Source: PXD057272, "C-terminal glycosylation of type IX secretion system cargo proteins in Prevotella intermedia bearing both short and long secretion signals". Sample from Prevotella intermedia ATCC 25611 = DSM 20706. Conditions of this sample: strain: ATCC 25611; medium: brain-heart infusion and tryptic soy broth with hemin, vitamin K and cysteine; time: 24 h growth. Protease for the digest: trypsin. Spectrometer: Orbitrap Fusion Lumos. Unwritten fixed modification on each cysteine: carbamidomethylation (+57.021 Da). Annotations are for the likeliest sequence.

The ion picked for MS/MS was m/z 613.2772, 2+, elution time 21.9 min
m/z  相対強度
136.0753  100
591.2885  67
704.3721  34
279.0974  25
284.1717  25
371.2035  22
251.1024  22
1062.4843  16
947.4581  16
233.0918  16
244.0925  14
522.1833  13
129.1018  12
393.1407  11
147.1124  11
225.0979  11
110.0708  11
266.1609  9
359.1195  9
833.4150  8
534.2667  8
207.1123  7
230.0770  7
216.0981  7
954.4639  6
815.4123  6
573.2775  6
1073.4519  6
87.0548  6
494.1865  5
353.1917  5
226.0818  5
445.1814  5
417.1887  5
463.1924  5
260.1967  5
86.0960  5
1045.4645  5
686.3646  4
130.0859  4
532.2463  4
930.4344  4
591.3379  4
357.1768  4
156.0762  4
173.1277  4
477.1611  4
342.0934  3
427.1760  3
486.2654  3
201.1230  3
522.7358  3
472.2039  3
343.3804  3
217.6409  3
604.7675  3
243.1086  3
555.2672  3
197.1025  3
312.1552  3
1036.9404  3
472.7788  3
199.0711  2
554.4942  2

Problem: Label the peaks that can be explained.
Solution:
mz,ion
147.11,y1
284.17,y2
371.20,y3
534.27,y4
591.29,y5
704.37,y6
833.42,y7
947.46,y8
1062.48,y9
279.10,b2
393.14,b3
522.18,b4
129.10,y1-H2O
130.09,y1-NH3
266.16,y2-H2O
353.19,y3-H2O
573.28,y5-H2O
686.36,y6-H2O
815.41,y7-H2O
930.43,y8-NH3
1045.46,y9-NH3
522.74,y9-H2O^2
251.10,a2
494.19,a4
604.77,precursor-NH3^2
197.10,SH-CO internal
216.10,NE-CO internal
225.10,SH internal
226.08,NE-H2O internal
230.08,DN internal
244.09,NE internal
357.18,NEI internal
359.12,DNE internal
445.18,GYSH internal
472.20,DNEI internal
86.10,imm. L/I
87.05,imm. N
110.07,imm. H
136.08,imm. Y

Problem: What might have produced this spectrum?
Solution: YDNEIGYSHK
Estimated confidence: 99%

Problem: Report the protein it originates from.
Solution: Glyceraldehyde-3-phosphate dehydrogenase (gap, A0A0S3UIF6), residues 317 to 326; the same sequence is also encoded elsewhere (other genes: 1).

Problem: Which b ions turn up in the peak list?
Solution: b2, b3 and b4.

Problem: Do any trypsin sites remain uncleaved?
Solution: Missed cleavages: none.

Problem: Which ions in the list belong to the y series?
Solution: y1, y2, y3, y4, y5, y6, y7, y8 and y9.